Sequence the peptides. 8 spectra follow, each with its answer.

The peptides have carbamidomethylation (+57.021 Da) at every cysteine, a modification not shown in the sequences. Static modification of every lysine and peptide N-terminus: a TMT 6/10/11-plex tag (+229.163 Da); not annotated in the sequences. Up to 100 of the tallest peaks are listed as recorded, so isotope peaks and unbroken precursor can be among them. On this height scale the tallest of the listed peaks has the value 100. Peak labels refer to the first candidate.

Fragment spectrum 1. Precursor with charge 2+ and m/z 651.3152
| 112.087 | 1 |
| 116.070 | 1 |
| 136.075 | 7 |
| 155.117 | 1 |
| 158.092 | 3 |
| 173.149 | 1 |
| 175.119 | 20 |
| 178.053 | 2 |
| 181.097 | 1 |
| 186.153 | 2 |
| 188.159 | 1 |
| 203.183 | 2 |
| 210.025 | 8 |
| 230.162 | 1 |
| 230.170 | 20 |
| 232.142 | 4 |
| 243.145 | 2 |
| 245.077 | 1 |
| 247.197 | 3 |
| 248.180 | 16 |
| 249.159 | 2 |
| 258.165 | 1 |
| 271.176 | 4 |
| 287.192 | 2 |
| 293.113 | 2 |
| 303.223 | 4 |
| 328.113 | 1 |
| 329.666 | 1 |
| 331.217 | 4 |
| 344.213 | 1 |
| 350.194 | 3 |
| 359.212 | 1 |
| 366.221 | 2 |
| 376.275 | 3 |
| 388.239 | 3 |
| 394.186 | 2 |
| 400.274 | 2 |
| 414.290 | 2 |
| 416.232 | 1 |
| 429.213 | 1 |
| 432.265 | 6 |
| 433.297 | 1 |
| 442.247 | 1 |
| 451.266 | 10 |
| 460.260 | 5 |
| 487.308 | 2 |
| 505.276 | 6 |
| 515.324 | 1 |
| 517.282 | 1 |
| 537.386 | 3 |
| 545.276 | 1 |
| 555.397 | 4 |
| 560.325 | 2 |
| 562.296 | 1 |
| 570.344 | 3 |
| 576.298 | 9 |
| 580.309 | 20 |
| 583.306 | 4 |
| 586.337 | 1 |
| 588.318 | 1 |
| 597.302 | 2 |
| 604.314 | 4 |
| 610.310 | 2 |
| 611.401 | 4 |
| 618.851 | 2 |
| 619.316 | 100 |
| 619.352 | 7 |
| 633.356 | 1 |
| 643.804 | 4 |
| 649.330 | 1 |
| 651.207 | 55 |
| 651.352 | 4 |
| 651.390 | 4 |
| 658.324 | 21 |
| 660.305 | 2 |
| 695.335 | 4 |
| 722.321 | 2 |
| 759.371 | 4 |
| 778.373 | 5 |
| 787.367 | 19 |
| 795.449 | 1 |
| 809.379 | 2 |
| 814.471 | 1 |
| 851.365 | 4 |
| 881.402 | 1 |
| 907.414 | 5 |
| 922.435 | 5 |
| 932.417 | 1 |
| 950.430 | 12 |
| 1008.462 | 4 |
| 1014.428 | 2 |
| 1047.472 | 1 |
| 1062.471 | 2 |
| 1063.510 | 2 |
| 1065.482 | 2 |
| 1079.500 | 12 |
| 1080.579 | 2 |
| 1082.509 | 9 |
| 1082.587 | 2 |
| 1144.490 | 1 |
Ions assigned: 619.316 is p-CH4SO²⁺; 658.324 is b4-CH4SO; 580.309 is y4; 175.119 is y1; 230.170 is intact tag; 787.367 is b5-CH4SO; 950.430 is b6-CH4SO; 451.266 is y3; 136.075 is imm Y; 432.265 is a2; 778.373 is y6-CH4SO; 460.260 is b2; 907.414 is y7-CH4SO; 331.217 is b1; 271.176 is y2-NH3; 851.365 is b5; 303.223 is a1; 695.335 is y5; 158.092 is y1-NH3; 722.321 is b4; 1063.510 is b7-CH4SO; 1014.428 is b6; 112.087 is imm R-NH3; 562.296 is y4-H2O; 442.247 is b2-H2O
Proposed peptide: TEM[Oxidation]DEYIR
Match confidence: confident
Lower-ranked matches: none close
Bond coverage: 7 of 7; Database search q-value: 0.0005; Measured neutral mass: 1300.616 Da

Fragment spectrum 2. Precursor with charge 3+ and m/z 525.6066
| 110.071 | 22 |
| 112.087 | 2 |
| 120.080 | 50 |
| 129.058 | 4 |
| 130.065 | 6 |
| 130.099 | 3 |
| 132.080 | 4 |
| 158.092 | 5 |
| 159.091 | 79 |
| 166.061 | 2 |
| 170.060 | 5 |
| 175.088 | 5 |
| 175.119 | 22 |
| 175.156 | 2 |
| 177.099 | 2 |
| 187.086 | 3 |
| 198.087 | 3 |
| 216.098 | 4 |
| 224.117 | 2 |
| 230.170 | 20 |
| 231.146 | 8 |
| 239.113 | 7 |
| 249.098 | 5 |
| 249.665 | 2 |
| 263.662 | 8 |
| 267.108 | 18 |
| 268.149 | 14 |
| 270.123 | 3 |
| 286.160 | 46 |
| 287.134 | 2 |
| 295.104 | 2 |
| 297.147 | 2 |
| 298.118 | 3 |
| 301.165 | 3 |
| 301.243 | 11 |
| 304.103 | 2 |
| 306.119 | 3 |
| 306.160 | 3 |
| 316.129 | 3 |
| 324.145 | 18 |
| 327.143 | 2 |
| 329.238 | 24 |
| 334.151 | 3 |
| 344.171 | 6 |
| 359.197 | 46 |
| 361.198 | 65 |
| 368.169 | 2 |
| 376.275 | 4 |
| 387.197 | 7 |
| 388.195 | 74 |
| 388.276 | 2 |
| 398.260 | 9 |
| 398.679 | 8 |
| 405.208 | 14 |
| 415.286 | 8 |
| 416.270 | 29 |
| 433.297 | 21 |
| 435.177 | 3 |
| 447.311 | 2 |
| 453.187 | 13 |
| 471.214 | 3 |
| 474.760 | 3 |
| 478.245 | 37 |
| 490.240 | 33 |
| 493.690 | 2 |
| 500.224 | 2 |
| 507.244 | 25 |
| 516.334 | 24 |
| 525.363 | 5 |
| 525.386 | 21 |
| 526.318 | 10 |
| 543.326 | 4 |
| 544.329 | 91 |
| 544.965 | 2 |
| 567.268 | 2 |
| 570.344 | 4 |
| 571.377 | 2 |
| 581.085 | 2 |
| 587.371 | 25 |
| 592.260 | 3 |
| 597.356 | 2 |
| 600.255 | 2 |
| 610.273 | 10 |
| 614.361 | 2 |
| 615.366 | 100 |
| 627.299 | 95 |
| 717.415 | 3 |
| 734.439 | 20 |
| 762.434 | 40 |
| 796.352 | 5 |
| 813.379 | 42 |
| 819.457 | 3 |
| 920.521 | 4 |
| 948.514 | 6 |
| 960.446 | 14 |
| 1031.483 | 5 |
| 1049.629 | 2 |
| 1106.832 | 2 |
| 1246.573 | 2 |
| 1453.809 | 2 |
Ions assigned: 615.366 is b4; 627.299 is y4; 544.329 is b3; 159.091 is imm W; 361.198 is y2; 120.080 is imm F; 813.379 is y5; 762.434 is b5; 490.240 is y3; 416.270 is b2; 587.371 is a4; 507.244 is y7-H2O²⁺; 329.238 is b1; 516.334 is a3; 110.071 is imm H; 175.119 is y1; 230.170 is intact tag; 734.439 is a5; 324.145 is internal WH; 267.108 is internal HE; 960.446 is y6; 453.187 is internal WHE; 301.243 is a1; 610.273 is y4-NH3; 398.260 is b2-H2O; 398.679 is y5-NH3²⁺; 239.113 is internal HE-CO; 948.514 is b6; 344.171 is y2-NH3; 249.098 is internal HE-H2O; 1031.483 is y7; 796.352 is y5-NH3; 158.092 is y1-NH3; 216.098 is internal SQ; 920.521 is a6; 435.177 is internal WHE-H2O; 298.118 is internal EW-H2O; 471.214 is internal FWH; 198.087 is internal SQ-H2O; 316.129 is internal EW; 1246.573 is y9; 388.276 is a2; 287.134 is internal SQA; 600.255 is internal FWHE; 597.356 is b4-H2O; 112.087 is imm R-NH3
Proposed peptide: VSQAFWHEWR
Match confidence: confident
Lower-ranked matches: none close
Bond coverage: 9 of 9; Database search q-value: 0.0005; Measured neutral mass: 1573.798 Da

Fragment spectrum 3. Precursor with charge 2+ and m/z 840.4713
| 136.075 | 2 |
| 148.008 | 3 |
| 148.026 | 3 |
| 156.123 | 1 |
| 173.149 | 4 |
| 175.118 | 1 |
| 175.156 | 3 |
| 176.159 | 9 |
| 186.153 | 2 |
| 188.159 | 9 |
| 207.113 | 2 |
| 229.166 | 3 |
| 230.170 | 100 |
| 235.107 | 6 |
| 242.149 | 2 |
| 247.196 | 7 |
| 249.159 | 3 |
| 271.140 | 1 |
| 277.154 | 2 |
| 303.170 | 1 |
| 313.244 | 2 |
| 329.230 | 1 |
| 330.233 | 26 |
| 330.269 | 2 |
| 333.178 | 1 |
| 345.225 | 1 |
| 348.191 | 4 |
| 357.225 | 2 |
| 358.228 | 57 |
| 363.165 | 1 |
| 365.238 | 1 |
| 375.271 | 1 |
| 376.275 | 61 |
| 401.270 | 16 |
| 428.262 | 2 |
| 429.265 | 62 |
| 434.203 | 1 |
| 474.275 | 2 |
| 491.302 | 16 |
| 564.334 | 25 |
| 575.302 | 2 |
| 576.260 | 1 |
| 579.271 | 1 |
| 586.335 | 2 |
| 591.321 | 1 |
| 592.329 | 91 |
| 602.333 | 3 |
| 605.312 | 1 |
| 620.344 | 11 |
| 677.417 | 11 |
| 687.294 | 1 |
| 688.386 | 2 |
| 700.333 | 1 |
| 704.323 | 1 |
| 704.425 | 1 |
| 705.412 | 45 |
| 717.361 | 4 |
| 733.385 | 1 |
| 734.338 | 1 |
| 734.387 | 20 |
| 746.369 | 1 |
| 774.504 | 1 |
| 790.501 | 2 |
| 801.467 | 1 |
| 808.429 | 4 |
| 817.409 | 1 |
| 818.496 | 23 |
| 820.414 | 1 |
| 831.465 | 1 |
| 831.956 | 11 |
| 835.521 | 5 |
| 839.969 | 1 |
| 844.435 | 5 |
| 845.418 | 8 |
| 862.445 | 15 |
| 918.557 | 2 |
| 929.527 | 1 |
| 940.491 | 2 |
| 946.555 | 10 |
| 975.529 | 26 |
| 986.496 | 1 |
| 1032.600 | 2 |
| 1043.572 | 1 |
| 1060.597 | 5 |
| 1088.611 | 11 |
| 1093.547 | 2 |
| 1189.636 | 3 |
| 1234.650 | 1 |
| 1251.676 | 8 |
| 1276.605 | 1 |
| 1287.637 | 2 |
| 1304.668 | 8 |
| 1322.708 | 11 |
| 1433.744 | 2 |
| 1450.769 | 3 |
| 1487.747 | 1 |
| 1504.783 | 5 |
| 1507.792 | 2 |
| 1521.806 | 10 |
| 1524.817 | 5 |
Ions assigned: 230.170 is intact tag; 592.329 is b3; 429.265 is b2; 376.275 is y1; 358.228 is b1; 705.412 is b4; 975.529 is y6; 330.233 is a1; 564.334 is a3; 818.496 is b5; 734.387 is y4; 491.302 is y2; 401.270 is a2; 862.445 is y5; 620.344 is y3; 677.417 is a4; 831.956 is p-NH3²⁺; 1088.611 is y7; 1322.708 is y9; 946.555 is b6; 845.418 is y5-NH3; 1304.668 is b9; 1251.676 is y8; 235.107 is internal AY; 844.435 is y5-H2O; 1060.597 is b7; 348.191 is internal AYI; 717.361 is y4-NH3; 602.333 is y3-H2O; 1189.636 is b8; 249.159 is internal YI-CO; 207.113 is internal AY-CO; 918.557 is a6; 688.386 is b4-NH3; 242.149 is internal LQ; 575.302 is b3-NH3; 277.154 is internal YI; 790.501 is a5; 1032.600 is a7; 474.275 is y2-NH3; 136.075 is imm Y; 1287.637 is b9-NH3; 1043.572 is b7-NH3; 1234.650 is y8-NH3; 801.467 is b5-NH3; 831.465 is p-H2O²⁺; 929.527 is b6-NH3
Proposed peptide: QAYILQNEDK
Match confidence: confident
Lower-ranked matches: none close
Bond coverage: 9 of 9; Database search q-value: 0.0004; Measured neutral mass: 1678.928 Da

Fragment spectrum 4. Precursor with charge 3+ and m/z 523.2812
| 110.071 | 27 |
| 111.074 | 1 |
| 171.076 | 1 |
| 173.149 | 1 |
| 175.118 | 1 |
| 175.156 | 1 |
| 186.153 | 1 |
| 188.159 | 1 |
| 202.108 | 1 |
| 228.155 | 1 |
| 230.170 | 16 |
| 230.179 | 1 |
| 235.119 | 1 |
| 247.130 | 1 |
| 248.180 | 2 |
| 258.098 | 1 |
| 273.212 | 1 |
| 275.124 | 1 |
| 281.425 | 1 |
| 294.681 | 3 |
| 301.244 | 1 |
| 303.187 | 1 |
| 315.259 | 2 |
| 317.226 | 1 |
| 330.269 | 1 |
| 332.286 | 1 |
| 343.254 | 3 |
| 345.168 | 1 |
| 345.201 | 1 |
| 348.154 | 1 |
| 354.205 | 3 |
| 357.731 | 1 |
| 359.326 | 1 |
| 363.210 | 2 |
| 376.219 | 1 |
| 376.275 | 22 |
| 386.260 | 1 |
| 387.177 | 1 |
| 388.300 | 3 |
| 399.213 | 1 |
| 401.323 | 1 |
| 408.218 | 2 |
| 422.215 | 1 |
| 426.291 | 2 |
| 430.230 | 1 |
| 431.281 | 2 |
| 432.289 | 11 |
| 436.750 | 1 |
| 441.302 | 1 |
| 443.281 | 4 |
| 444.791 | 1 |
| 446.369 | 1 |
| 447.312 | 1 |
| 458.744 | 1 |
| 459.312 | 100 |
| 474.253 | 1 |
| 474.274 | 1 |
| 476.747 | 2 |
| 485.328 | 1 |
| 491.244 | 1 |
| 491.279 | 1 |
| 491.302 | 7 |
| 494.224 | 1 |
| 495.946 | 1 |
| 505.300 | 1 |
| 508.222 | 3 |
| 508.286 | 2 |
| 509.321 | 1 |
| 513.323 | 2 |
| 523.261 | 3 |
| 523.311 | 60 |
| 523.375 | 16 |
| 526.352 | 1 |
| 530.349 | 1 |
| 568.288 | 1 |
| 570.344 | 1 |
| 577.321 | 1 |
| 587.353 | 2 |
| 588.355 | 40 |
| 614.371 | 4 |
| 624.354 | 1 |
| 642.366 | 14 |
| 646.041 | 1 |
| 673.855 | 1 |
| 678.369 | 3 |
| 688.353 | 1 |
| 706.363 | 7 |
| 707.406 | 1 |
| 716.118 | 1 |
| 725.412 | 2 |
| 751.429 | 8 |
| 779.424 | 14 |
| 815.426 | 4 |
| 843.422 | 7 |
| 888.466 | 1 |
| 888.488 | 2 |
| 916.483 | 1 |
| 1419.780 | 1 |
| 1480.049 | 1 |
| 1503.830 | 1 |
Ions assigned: 588.355 is y3; 110.071 is imm H; 376.275 is y1; 230.170 is intact tag; 642.366 is b4-CH4SO; 779.424 is b5-CH4SO; 491.302 is y2; 706.363 is b4; 843.422 is b5; 815.426 is a5; 343.254 is b1; 354.205 is y4-H2O²⁺; 294.681 is y3²⁺; 678.369 is a4; 315.259 is a1; 363.210 is y4²⁺; 513.323 is b3-CH4SO; 426.291 is b2-CH4SO; 725.412 is y4; 577.321 is b3; 422.215 is b5²⁺; 707.406 is y4-H2O; 474.274 is y2-NH3; 111.074 is imm H+i; 916.483 is b6-CH4SO; 688.353 is b4-H2O; 570.344 is y3-H2O
Proposed peptide: LM[Oxidation]SEHHPDK
Match confidence: confident
Lower-ranked matches: none close
Bond coverage: 7 of 8; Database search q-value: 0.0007; Measured neutral mass: 1566.822 Da

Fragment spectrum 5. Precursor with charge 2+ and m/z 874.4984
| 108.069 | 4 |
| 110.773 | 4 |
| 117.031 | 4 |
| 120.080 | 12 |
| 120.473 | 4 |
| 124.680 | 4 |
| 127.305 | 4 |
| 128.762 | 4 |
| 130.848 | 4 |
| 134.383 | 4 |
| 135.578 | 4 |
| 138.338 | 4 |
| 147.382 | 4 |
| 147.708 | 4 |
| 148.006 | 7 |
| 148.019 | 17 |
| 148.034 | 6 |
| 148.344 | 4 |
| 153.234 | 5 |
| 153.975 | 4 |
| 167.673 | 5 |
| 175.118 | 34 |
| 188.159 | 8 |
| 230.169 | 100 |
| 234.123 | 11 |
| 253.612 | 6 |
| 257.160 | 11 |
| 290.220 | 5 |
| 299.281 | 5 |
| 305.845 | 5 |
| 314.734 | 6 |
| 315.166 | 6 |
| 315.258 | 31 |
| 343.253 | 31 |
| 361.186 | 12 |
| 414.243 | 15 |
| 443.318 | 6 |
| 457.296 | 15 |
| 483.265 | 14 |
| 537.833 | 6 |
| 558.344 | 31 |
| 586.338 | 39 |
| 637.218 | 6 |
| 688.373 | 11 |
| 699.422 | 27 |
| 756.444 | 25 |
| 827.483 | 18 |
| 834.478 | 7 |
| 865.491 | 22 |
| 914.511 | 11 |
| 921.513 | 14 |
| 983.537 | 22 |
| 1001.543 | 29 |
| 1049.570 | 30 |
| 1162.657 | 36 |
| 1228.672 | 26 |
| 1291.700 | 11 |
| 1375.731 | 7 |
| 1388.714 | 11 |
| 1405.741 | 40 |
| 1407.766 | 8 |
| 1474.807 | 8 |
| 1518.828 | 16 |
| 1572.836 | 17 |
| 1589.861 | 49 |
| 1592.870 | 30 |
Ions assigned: 230.169 is intact tag; 1405.741 is y13; 586.338 is b3; 1162.657 is y11; 175.118 is y1; 315.258 is a1; 343.253 is b1; 558.344 is a3; 1049.570 is y10; 1001.543 is b8; 699.422 is b4; 1228.672 is b10; 756.444 is b5; 865.491 is p-H2O²⁺; 983.537 is b8-H2O; 827.483 is b6; 457.296 is b2; 921.513 is y8; 120.080 is imm F; 361.186 is internal NFV; 1291.700 is y12; 914.511 is b7; 1388.714 is y13-NH3; 257.160 is y2-NH3; 1474.807 is b12; 1375.731 is b11; 834.478 is y7; 315.166 is internal SIN
Proposed peptide: LNELGASSINFVVR
Match confidence: confident
Lower-ranked matches: none close
Bond coverage: 12 of 13; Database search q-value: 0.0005; Measured neutral mass: 1746.982 Da

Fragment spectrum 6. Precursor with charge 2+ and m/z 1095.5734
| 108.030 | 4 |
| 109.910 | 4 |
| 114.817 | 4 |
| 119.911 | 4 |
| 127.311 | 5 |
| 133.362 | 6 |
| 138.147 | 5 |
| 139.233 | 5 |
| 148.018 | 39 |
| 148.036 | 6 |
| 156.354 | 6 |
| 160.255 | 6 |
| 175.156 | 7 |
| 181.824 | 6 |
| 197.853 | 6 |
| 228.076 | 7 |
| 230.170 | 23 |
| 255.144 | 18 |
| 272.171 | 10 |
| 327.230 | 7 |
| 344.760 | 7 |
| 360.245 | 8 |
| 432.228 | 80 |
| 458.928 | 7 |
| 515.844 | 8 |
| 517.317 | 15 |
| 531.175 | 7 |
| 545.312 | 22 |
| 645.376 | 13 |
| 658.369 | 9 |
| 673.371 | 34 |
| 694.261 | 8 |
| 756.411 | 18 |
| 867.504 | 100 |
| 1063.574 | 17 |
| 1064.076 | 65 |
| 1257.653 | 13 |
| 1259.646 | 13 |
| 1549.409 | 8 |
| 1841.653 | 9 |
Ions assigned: 867.504 is y8; 432.228 is b2; 673.371 is b4; 230.170 is intact tag; 545.312 is b3; 255.144 is y2-NH3; 756.411 is b5-CH4SO; 1063.574 is p-CH4SO²⁺; 517.317 is a3; 1257.653 is y11; 1259.646 is b9-CH4SO; 645.376 is a4; 272.171 is y2
Proposed peptide: SDIQM[Oxidation]IFQDPLASLNPR
Match confidence: fairly confident
Lower-ranked matches: none close
Bond coverage: 6 of 16; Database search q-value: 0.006; Measured neutral mass: 2189.132 Da

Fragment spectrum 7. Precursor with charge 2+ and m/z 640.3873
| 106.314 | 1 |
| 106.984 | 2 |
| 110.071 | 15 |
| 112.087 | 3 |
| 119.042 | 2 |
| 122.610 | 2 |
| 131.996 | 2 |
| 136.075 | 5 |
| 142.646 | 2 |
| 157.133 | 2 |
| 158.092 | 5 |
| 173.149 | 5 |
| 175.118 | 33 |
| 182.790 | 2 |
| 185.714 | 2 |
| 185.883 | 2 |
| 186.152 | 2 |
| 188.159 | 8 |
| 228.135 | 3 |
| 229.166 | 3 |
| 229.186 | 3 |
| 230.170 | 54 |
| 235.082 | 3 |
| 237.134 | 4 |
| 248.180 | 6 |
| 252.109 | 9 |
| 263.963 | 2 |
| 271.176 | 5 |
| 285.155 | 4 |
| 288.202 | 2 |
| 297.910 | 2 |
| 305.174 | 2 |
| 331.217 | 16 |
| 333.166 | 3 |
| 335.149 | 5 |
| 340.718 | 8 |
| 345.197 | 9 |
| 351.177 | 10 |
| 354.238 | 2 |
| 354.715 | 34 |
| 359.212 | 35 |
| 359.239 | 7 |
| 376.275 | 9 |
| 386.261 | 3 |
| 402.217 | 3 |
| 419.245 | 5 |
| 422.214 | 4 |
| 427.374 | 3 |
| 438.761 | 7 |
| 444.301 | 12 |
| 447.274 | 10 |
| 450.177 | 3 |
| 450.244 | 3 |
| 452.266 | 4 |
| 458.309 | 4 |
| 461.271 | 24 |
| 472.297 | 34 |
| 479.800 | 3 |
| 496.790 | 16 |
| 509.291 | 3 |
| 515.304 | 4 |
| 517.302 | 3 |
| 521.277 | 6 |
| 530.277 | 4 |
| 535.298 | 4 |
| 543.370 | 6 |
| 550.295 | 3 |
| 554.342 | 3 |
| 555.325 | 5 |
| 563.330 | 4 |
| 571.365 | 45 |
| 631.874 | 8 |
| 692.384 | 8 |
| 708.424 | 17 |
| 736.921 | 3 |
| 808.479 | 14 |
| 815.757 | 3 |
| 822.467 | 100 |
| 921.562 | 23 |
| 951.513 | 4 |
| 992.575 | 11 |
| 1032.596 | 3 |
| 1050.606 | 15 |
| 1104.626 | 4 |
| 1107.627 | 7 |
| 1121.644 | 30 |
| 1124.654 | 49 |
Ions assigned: 822.467 is b5; 230.170 is intact tag; 571.365 is b3; 359.212 is b1; 472.297 is b2; 354.715 is b4²⁺; 175.118 is y1; 461.271 is b6²⁺; 921.562 is y8; 708.424 is b4; 331.217 is a1; 496.790 is b7²⁺; 110.071 is imm H; 808.479 is y7; 444.301 is a2; 992.575 is b7; 351.177 is internal VHN; 252.109 is internal HN; 631.874 is p-NH3²⁺; 692.384 is y6-NH3; 359.239 is y3; 543.370 is a3; 158.092 is y1-NH3; 271.176 is y2-NH3; 555.325 is y5-NH3; 458.309 is y4; 237.134 is internal VH; 422.214 is internal HNVA; 285.155 is internal NVA; 452.266 is b6-H2O²⁺; 450.244 is internal VHNV; 112.087 is imm R-NH3; 288.202 is y2
Proposed peptide: ELVHNVALR
Match confidence: confident
Lower-ranked matches: none close
Bond coverage: 8 of 8; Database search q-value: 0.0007; Measured neutral mass: 1278.760 Da

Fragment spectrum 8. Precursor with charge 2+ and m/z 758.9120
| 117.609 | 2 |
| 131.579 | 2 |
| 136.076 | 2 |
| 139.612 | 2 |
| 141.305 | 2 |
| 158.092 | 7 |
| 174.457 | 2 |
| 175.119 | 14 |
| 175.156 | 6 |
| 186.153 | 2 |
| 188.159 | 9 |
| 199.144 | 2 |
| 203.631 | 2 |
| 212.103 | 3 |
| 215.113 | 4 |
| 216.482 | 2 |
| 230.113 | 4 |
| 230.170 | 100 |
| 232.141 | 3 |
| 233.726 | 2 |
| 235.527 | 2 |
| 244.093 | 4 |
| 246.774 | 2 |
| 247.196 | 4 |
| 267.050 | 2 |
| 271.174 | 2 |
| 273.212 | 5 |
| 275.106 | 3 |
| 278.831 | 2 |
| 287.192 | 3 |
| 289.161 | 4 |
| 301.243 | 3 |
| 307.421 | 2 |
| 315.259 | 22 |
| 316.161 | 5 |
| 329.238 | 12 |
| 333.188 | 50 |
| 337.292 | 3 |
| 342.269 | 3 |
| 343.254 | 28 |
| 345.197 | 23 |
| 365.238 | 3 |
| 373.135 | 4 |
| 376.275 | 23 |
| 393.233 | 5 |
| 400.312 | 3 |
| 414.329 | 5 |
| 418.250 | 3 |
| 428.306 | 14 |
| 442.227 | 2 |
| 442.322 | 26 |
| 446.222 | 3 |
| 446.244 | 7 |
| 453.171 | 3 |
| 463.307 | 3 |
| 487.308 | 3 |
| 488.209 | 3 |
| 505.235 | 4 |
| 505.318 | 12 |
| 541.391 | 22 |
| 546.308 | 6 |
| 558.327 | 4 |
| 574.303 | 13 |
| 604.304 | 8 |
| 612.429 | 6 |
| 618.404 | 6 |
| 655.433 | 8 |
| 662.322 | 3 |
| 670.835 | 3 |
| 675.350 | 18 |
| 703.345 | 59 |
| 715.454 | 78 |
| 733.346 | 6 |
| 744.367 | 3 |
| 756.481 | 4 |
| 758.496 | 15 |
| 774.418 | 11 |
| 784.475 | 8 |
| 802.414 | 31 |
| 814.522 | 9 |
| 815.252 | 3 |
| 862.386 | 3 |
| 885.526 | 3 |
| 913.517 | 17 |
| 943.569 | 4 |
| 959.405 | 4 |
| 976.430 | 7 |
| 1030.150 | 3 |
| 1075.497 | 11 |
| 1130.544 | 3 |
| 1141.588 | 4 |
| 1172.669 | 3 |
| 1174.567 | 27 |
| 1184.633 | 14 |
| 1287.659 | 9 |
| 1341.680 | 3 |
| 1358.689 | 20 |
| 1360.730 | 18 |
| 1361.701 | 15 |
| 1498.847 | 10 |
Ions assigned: 230.170 is intact tag; 333.188 is y3; 343.254 is b1; 1174.567 is y11; 442.322 is b2; 541.391 is b3; 315.259 is a1; 913.517 is b6; 1184.633 is b9; 175.119 is y1; 1075.497 is y10; 784.475 is b5; 655.433 is b4; 604.304 is y6; 158.092 is y1-NH3; 976.430 is y9; 733.346 is y7; 316.161 is y3-NH3; 414.329 is a2; 505.235 is y5; 959.405 is y9-NH3; 756.481 is a5; 215.113 is y2-NH3; 373.135 is internal NEE; 862.386 is y8; 488.209 is y5-NH3; 885.526 is a6; 232.141 is y2; 442.227 is internal VVNE
Proposed peptide: IVVNEEVGDTGR
Match confidence: confident
Lower-ranked matches: none close
Bond coverage: 10 of 11; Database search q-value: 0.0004; Measured neutral mass: 1515.809 Da

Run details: The digest was prepared with trypsin. The spectra were recorded on Orbitrap Fusion Lumos.